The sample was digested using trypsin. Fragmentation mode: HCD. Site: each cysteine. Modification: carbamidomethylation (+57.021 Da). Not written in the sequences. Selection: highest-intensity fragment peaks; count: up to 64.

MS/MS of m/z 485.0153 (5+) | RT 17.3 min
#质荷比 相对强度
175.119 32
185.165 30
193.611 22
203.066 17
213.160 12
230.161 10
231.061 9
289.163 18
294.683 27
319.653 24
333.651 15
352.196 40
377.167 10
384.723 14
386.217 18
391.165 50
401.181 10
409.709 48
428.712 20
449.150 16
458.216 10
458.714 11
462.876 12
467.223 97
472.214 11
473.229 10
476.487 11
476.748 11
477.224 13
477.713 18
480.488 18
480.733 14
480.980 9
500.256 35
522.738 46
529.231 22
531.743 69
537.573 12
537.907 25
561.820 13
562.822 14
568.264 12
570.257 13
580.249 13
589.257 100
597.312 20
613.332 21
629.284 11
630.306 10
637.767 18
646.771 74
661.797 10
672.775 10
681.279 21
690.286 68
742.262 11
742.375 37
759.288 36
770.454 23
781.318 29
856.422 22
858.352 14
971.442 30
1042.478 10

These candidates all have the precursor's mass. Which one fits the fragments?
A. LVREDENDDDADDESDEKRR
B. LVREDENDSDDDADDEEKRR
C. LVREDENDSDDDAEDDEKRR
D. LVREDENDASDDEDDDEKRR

Result: D, LVREDENDASDDEDDDEKRR. Looking at matched b and y ions, we get 10 for A, 9 for B, 11 for C and 17 for D.

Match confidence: 99%
Interpreted peaks: 175.119 is y1 | 185.165 is a2 | 203.066 is int(SD) | 213.160 is b2 | 230.161 is y3²⁺ | 231.061 is int(DD) | 294.683 is y4²⁺ | 352.196 is y5²⁺ | 401.181 is int(RED) | 409.709 is y6²⁺ | 428.712 is b7²⁺ | 458.216 is y7-H2O²⁺ | 458.714 is y7-NH3²⁺ | 467.223 is y7²⁺ | 477.224 is b8-H2O²⁺ | 477.713 is b8-NH3²⁺ | 522.738 is y8-H2O²⁺ | 531.743 is y8²⁺ | 580.249 is y9-H2O²⁺ | 589.257 is y9²⁺ | 613.332 is b5 | 637.767 is y10-H2O²⁺ | 646.771 is y10²⁺ | 681.279 is y11-H2O²⁺ | 690.286 is y11²⁺ | 742.375 is b6 | 856.422 is b7 | 971.442 is b8 | 1042.478 is b9